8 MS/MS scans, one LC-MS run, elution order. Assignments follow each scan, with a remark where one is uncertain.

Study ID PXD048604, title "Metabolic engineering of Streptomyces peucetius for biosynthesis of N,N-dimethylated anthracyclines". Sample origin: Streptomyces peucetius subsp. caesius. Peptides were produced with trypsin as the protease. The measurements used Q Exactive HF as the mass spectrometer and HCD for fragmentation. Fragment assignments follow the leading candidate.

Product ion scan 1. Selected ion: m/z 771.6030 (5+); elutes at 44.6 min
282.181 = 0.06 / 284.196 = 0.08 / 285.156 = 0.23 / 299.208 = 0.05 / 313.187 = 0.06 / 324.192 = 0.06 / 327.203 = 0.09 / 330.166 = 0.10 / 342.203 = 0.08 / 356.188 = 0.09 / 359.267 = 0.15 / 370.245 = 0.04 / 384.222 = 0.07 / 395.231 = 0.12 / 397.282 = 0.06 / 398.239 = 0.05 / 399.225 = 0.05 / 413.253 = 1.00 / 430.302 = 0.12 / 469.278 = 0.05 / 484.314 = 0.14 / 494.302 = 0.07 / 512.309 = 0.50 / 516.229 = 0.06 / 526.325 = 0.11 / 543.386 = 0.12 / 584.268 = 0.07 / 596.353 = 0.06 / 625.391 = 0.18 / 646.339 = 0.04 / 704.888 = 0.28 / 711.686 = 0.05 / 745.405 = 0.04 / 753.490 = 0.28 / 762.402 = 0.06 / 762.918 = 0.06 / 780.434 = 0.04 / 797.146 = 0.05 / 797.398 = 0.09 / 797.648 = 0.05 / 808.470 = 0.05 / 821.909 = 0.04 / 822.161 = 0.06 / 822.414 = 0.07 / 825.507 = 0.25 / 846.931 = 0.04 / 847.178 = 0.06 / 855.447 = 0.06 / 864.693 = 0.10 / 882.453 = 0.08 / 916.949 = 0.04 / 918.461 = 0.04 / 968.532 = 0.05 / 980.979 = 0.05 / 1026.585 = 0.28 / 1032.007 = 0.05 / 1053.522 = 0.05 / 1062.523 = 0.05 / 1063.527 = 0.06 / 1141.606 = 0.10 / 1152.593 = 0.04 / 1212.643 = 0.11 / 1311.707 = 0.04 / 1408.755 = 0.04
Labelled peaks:
825.507 → y7
413.253 → y7++
1311.707 → y12
1408.755 → y13 +P
704.888 → y13++
762.402 → y14++ +D
916.949 → y17++ +GHD
980.979 → y19++ +GA
711.686 → y21+++ +AT
1062.523 → y32+++
327.203 → b4
398.239 → b5 +A
469.278 → b6 +A
808.470 → y7-NH3
299.208 → a4
370.245 → a5
285.156 → internal-AVN
313.187 → internal-AAAV
584.268 → internal-PSAVND
Leading candidate: IAAAAAVVPLRDGAVATGDATGAGHDDPSAVNDPGQVLRR picked at isotope +2
Probability: 90%
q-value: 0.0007 | Measured neutral mass: 3852.979 Da (M+2 peak) | Order not fixed by the main ion series: I1-A4, P9-D19, A20-T21, G22-A23, G24-D26, S29-D33, P34-R40

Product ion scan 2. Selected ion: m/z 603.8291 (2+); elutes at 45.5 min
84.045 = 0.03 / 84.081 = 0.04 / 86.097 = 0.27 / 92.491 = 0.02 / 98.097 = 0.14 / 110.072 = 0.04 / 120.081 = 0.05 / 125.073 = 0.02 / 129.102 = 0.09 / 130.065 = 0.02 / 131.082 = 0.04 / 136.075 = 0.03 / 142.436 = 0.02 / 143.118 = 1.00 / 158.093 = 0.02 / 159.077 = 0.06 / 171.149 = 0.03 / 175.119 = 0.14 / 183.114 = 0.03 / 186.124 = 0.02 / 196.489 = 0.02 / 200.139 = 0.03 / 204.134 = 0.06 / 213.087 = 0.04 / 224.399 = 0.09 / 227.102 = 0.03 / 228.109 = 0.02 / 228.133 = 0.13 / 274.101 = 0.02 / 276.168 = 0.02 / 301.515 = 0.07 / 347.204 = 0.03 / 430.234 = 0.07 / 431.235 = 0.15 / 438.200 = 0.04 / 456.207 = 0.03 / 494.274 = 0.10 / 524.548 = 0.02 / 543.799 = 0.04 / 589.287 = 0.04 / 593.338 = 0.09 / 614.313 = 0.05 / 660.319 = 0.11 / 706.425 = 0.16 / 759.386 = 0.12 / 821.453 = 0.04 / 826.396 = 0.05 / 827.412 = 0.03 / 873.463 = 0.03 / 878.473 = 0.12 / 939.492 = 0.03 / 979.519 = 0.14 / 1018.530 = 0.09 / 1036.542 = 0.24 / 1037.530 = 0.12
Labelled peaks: none made
Leading candidate: not identified
Measured neutral mass: 1205.644 Da

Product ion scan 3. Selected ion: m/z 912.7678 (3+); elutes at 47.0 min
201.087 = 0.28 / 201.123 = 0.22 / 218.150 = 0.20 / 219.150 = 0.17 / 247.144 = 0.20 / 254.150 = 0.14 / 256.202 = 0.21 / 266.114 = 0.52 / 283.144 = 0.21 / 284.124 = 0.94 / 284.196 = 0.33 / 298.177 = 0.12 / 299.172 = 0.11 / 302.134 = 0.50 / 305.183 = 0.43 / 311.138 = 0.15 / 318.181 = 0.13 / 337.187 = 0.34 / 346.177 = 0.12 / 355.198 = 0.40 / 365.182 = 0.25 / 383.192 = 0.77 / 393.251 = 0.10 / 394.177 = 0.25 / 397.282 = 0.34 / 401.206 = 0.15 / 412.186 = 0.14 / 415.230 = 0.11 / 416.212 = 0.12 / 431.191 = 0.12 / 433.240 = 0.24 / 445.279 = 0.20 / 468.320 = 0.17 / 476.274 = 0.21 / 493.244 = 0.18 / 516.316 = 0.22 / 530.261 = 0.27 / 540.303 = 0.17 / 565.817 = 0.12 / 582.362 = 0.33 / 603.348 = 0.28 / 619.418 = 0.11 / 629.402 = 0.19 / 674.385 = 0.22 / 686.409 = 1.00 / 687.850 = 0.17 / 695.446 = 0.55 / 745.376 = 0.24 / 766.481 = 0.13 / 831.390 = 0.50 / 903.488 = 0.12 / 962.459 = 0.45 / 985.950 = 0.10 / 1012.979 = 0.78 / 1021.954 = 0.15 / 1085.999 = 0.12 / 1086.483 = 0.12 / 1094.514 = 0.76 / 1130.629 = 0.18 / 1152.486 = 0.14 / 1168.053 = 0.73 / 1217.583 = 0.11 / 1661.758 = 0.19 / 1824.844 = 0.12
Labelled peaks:
218.150 → y2 +AK
305.183 → y3 +S
433.240 → y4 +Q
603.348 → y6 +GL
674.385 → y7 +A
903.488 → y10 +SAA
1130.629 → y12 +RA
565.817 → y12++
687.850 → y14++ +ED
745.376 → y15++ +D
1661.758 → y17 +GD
831.390 → y17++
1824.844 → y18 +Y
962.459 → y19++ +V
1012.979 → y20++ +T
1094.514 → y21++ +Y
1168.053 → y22++ +F
1217.583 → y23++ +V
201.087 → b2 +EA
302.134 → b3 +T
401.206 → b4 +V
201.123 → y2-NH3
415.230 → y4-H2O
416.212 → y4-NH3
1085.999 → y21-NH3++
284.124 → b3-H2O
383.192 → b4-H2O
530.261 → b5-H2O
1086.483 → b21-H2O++
219.150 → internal-VF-CO
247.144 → internal-VF
283.144 → internal-FY-CO
299.172 → internal-GLQ
311.138 → internal-FY
394.177 → internal-FYT-H2O
412.186 → internal-FYT
Leading candidate: EATVFYTVYGDDEDRASAAAGLQSAK picked at isotope +1
Probability: 99%
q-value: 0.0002 | Measured neutral mass: 2735.282 Da (M+1 peak) | Order not fixed by the main ion series: E1-A2, G10-D11, E13-D14, R15-A16, S17-A19, G21-L22, A25-K26

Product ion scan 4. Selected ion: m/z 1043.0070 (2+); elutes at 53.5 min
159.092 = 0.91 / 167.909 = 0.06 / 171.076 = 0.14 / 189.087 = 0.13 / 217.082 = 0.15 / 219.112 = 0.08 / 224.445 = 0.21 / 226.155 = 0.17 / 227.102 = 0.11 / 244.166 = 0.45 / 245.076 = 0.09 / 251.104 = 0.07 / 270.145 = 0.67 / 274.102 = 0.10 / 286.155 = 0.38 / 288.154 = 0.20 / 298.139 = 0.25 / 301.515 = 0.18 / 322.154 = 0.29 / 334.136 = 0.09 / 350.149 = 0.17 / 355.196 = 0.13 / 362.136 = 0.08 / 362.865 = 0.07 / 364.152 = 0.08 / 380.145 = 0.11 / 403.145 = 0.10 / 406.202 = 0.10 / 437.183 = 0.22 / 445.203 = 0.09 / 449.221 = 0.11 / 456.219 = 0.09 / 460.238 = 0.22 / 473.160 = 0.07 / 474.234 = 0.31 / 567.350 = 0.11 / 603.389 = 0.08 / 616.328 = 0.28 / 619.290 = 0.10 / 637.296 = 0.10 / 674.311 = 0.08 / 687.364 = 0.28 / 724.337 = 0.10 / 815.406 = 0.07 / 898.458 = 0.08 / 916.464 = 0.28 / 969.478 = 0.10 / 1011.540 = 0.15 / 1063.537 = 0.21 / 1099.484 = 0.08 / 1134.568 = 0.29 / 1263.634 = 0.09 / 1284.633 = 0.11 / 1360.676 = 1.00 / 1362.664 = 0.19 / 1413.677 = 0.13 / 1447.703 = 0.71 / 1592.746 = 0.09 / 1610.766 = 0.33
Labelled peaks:
244.166 → y2 +PK
460.238 → y4 +SE
616.328 → y6 +GV
687.364 → y7 +A
916.464 → y9 +TQ
1063.537 → y10 +F
1134.568 → y11 +A
1360.676 → y13 +PE
1447.703 → y14 +S
1610.766 → y15 +Y
189.087 → b2 +ST
288.154 → b3 +V
474.234 → b4 +W
637.296 → b5 +Y
724.337 → b6 +S
226.155 → y2-H2O
355.196 → y3-H2O
898.458 → y9-H2O
1592.746 → y15-H2O
171.076 → b2-H2O
270.145 → b3-H2O
456.219 → b4-H2O
619.290 → b5-H2O
217.082 → internal-SE
219.112 → internal-AF
227.102 → internal-PE
251.104 → internal-YS
286.155 → internal-VW
298.139 → internal-PEA
322.154 → internal-WY-CO
350.149 → internal-WY
437.183 → internal-WYS
445.203 → internal-PEAF
674.311 → internal-PEAFTQ
159.092 → imm. W
Leading candidate: STVWYSPEAFTQAGVSEPK picked at isotope +1
Probability: 99%
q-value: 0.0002 | Measured neutral mass: 2083.999 Da (M+1 peak) | Order not fixed by the main ion series: S1-T2, P7-E8, T11-Q12, G14-V15, S16-E17, P18-K19

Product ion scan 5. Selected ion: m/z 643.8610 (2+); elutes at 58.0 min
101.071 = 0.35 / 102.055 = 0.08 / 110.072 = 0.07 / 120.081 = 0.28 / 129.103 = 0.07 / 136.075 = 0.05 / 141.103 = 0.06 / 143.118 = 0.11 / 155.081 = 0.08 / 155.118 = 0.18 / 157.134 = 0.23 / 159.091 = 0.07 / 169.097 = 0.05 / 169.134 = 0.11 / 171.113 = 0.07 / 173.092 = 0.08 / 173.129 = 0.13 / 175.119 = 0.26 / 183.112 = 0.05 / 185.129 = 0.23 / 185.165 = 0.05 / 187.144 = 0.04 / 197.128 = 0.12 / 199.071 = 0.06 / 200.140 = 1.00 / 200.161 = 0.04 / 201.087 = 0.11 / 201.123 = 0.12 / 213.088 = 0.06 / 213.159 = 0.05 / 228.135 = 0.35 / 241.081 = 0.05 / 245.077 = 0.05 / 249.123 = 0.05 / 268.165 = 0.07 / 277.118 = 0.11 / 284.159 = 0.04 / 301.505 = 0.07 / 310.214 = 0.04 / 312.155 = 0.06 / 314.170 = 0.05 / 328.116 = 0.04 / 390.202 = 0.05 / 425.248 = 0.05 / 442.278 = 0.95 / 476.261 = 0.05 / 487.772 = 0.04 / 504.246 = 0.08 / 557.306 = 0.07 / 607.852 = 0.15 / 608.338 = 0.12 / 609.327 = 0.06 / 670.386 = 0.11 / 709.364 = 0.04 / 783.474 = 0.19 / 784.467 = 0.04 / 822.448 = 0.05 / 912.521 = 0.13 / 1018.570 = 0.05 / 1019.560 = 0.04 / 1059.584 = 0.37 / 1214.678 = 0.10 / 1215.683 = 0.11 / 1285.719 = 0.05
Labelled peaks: none made
Leading candidate: unidentified
Measured neutral mass: 1285.707 Da

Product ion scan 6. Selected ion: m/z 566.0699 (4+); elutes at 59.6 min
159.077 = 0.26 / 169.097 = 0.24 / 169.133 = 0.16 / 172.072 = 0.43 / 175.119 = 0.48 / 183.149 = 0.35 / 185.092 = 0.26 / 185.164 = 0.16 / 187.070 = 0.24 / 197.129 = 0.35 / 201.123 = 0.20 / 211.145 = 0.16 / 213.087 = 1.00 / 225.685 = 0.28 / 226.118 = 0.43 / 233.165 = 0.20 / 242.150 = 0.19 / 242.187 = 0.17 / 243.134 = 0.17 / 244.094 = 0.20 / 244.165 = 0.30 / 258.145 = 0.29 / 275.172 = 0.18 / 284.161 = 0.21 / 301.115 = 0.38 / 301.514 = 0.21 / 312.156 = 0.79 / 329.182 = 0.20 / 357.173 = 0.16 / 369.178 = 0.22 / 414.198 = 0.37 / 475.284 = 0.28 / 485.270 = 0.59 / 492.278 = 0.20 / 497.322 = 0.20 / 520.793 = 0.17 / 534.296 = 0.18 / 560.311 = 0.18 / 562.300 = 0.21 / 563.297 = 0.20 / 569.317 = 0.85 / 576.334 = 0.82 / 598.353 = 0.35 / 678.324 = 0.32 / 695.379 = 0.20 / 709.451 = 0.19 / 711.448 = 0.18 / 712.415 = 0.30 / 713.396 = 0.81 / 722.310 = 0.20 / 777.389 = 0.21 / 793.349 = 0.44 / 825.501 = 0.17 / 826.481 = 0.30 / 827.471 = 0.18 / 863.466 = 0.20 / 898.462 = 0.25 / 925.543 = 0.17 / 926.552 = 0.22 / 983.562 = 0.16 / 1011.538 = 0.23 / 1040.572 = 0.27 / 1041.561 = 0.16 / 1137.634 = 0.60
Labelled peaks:
275.172 → y2 +QK
475.284 → y4 +SL
576.334 → y5 +T
713.396 → y6 +H
826.481 → y7 +L
925.543 → y8 +V
1040.572 → y9 +D
520.793 → y9++
1137.634 → y10 +P
569.317 → y10++
172.072 → b2 +(cam)-GG
301.115 → b3 +E
414.198 → b4 +L
898.462 → b9
1011.538 → b10 +L
258.145 → y2-NH3
695.379 → y6-H2O
560.311 → y10-H2O++
242.150 → internal-AGL
244.094 → internal-DAG
312.156 → internal-PDV
329.182 → internal-SLQ
562.300 → internal-PDVLH
Leading candidate: (cam)-GGELLKDAGLLPDVLHTSLQK
Probability: 75%
Measured neutral mass: 2260.250 Da

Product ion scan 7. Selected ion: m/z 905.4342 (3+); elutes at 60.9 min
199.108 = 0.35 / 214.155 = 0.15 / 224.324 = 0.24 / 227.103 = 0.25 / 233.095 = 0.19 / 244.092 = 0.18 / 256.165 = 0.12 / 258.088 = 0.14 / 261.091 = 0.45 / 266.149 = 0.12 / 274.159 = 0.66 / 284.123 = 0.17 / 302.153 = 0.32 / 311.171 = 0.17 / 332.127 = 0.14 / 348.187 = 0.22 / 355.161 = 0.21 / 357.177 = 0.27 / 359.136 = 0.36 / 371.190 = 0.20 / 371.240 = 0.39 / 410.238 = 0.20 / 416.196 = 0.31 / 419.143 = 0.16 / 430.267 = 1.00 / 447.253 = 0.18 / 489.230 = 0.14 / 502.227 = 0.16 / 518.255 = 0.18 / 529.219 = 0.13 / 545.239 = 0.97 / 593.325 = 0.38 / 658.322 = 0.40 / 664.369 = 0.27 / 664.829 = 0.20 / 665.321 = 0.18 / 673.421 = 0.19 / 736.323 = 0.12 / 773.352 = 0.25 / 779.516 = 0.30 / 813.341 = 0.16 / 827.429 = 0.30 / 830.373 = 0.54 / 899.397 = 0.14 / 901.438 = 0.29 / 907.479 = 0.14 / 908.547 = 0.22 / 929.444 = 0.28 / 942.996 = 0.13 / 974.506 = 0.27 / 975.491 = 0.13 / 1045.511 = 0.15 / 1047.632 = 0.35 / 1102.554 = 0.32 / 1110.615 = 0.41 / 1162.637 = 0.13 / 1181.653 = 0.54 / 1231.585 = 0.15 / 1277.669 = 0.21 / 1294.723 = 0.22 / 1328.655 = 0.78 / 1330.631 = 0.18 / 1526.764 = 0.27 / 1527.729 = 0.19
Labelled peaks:
430.267 → y4
593.325 → y5 +Y
664.369 → y6 +A
827.429 → y7 +Y
974.506 → y8 +F
1102.554 → y10 +GA
1231.585 → y11 +E
1328.655 → y12 +P
664.829 → y12++
1526.764 → y14 +PT
302.153 → b2 +(cam)-ML
416.196 → b3 +N
545.239 → b4 +E
658.322 → b5 +I
773.352 → b6 +D
830.373 → b7 +G
929.444 → b8 +V
813.341 → b7-NH3
274.159 → a2
199.108 → internal-PT
227.103 → internal-PE
244.092 → internal-NE
256.165 → internal-GVV
284.123 → internal-PEG
355.161 → internal-PEGA
357.177 → internal-LNE
359.136 → internal-C(cam)PT
371.190 → internal-DGVV
502.227 → internal-PEGAF
Leading candidate: (cam)-MLNEIDGVVC(cam)PTPEGAFYAYPSVK
Probability: 70%
Measured neutral mass: 2713.281 Da

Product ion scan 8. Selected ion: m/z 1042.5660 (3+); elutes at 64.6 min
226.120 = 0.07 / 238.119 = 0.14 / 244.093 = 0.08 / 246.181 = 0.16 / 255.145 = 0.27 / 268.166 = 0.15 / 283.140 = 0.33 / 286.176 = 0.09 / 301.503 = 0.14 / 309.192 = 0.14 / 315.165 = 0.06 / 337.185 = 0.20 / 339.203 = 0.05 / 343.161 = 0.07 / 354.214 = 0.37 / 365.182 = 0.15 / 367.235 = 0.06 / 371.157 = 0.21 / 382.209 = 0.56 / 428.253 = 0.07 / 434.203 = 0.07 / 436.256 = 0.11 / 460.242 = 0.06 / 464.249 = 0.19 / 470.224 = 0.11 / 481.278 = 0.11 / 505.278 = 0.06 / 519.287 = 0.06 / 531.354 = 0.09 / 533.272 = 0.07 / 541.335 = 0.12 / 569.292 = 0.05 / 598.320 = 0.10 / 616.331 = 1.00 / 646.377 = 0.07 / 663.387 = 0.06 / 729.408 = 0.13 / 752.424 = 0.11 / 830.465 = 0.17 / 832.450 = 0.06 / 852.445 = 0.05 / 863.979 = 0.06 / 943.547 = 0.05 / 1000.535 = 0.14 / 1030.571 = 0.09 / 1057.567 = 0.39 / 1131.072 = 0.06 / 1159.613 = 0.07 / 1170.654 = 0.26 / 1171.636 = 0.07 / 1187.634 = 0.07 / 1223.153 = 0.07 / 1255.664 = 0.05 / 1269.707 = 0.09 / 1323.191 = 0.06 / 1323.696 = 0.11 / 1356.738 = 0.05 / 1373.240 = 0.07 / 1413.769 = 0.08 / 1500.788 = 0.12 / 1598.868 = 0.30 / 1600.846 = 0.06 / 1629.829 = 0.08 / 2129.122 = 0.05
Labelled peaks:
246.181 → y2 +VK
519.287 → y5 +GTD
616.331 → y6 +P
729.408 → y7 +L
830.465 → y8 +T
943.547 → y9 +I
1030.571 → y10 +S
1159.613 → y11 +E
1598.868 → y15
863.979 → y16++ +K
1000.535 → y19++ +EGS
1057.567 → y20++ +N
1131.072 → y21++ +F
1187.634 → y22++ +I
1223.153 → y23++ +A
1323.191 → y25++ +SL
283.140 → b3 +(cam)-GPA
382.209 → b4 +V
481.278 → b5 +V
752.424 → b8 +SLA
1255.664 → b12
598.320 → y6-H2O
1356.738 → y13-NH3
1413.769 → y27-NH3++
663.387 → b7-H2O
1323.696 → b26-H2O++
255.145 → a3
354.214 → a4
226.120 → internal-PQ
244.093 → internal-NE
268.166 → internal-PAV
286.176 → internal-VVS
367.235 → internal-PAVV
371.157 → internal-PGTD
470.224 → internal-PGTDV
569.292 → internal-PQTLE
Leading candidate: (cam)-GPAVVSLAIFNEGSKPQTLESITLPGTDVK
Probability: 60%
Measured neutral mass: 3124.676 Da